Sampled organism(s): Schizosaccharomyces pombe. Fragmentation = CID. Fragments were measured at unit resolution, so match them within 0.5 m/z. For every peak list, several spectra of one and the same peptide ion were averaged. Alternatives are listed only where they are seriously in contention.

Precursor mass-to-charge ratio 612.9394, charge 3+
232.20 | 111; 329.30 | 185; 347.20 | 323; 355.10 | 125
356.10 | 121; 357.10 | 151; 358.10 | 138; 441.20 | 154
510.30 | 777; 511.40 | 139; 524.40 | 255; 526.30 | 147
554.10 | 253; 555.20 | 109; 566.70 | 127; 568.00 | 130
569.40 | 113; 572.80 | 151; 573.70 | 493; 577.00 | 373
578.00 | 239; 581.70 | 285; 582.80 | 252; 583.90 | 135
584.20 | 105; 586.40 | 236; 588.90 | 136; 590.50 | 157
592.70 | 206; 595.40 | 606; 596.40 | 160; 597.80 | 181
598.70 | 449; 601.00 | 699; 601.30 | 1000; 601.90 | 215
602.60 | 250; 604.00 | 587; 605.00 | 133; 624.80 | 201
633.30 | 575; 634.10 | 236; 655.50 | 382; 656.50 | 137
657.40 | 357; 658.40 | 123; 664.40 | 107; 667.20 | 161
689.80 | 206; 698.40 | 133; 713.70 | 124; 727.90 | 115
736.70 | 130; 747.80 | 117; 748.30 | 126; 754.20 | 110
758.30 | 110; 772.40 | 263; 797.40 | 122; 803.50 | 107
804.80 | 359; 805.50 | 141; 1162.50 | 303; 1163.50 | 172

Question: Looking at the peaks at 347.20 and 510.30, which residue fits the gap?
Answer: That is a gap of 163.10, so it matches tyrosine (Y) (residue mass 163.06).

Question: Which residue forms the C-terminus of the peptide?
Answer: That is arginine (R).

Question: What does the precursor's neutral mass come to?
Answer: 1835.796 Da. Working: subtract the proton mass 1.00728 from the m/z, then multiply by 3.

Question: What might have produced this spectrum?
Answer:
  EVDDILHNEDFYDGR: almost certain

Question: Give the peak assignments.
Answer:
y4: 510.30
y10++: 633.30
b11-H2O++: 655.50
y9++: 577.00
y13++: 804.80
y5: 657.40
y3: 347.20
y6: 772.40
b9-H2O++: 524.40
y11++: 689.80
y5++ or y3-H2O: 329.30
b4-H2O: 441.20
y4 isotope: 511.40
y5 isotope: 658.40
y12++: 747.80
y2: 232.20
b11++: 664.40
b13++: 803.50

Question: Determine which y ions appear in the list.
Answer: y2, y3, y4, y5, y6, y9, y10, y11, y12 and y13.

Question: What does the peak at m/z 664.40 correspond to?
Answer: m/z: 664.40 | Ion: b11++ | Description: the first 11 residues (EVDDILHNEDF), charge 2+